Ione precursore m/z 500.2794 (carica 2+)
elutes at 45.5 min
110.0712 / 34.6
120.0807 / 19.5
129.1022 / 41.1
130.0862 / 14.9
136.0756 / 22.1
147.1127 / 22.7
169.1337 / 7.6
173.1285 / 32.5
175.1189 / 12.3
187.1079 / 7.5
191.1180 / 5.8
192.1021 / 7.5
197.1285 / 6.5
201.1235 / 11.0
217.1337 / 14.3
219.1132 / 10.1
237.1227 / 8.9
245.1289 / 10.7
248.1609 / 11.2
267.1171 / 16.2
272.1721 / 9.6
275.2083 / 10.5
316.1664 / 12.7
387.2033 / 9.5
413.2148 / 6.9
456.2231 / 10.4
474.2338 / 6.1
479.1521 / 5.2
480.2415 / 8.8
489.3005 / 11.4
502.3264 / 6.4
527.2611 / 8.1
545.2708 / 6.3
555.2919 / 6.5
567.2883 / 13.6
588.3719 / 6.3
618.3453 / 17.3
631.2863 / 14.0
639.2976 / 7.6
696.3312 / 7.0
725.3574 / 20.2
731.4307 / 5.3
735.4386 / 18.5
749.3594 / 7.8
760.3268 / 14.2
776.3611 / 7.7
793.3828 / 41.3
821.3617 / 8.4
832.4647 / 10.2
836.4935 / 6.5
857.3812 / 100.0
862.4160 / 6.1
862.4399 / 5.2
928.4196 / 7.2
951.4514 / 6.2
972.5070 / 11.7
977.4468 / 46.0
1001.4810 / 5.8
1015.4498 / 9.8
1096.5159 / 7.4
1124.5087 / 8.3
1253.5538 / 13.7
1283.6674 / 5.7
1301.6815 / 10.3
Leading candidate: YTFVVDKK
Match confidence: near certain, 99%
PTMs: none
Matched intensity: 23%
Bonds covered: 6 of 7
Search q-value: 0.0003
Order not fixed by the main ion series: V5-D6
Peak assignments:
- Imm-F, 120.0807
- y1-H2O, 129.1022
- y1-NH3, 130.0862
- Imm-Y, 136.0756
- y1, 147.1127
- a2, 237.1227
- y2, 275.2083
- y4, 489.3005
- y5, 588.3719
- b6, 725.3574
- y6, 735.4386
- y7, 836.4935
Likely also present: VPFAASAPEAM(ox)HEK (3+, m/z 500.91): b2 197.1285, y3 413.2148, y5 631.2863, y6 760.3268, y7 857.3812, y8 928.4196, y9 1015.4498

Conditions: The peptides come from proteins digested with trypsin. The instrument used was Orbitrap Exploris 480.